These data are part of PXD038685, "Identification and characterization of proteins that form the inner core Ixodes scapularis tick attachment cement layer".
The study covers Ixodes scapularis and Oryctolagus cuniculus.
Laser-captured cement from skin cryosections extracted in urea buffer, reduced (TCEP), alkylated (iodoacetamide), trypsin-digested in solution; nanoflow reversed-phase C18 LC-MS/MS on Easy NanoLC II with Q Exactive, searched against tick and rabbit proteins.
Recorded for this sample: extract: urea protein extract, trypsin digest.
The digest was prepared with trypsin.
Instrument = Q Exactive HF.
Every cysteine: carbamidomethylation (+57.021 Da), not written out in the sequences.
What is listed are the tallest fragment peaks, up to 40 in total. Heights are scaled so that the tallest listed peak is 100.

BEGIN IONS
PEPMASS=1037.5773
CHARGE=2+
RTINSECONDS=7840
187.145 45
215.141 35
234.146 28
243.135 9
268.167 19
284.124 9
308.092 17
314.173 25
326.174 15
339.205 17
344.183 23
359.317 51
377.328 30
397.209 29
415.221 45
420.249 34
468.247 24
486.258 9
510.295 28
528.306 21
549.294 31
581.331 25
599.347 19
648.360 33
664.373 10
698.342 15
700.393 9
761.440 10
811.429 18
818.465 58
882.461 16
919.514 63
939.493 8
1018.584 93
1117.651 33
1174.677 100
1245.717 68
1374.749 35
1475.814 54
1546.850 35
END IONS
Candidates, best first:
- TLEALATEAGVVTGLVESVSK	very high
Modifications: none | Elemental formula: C90H156N22O33 | Calculated mass: 2073.1205 Da | Precursor error: +9.4 ppm | Intensity explained: 84% | Taxon: Ixodes scapularis
Fragment ions:
* 234.146 = y2 +SK
* 420.249 = y4 +SV
* 549.294 = y5 +E
* 648.360 = y6 +V
* 761.440 = y7 +L
* 818.465 = y8 +G
* 919.514 = y9 +T
* 1018.584 = y10 +V
* 1117.651 = y11 +V
* 1174.677 = y12 +G
* 1245.717 = y13 +A
* 1374.749 = y14 +E
* 1475.814 = y15 +T
* 1546.850 = y16 +A
* 215.141 = b2 +TL
* 344.183 = b3 +E
* 415.221 = b4 +A
* 528.306 = b5 +L
* 599.347 = b6 +A
* 700.393 = b7 +T
* 326.174 = b3-18
* 397.209 = b4-18
* 510.295 = b5-18
* 581.331 = b6-18
* 811.429 = b8-18
* 882.461 = b9-18
* 939.493 = b10-18
* 187.145 = a2
* 243.135 = LE internal
* 314.173 = LEA internal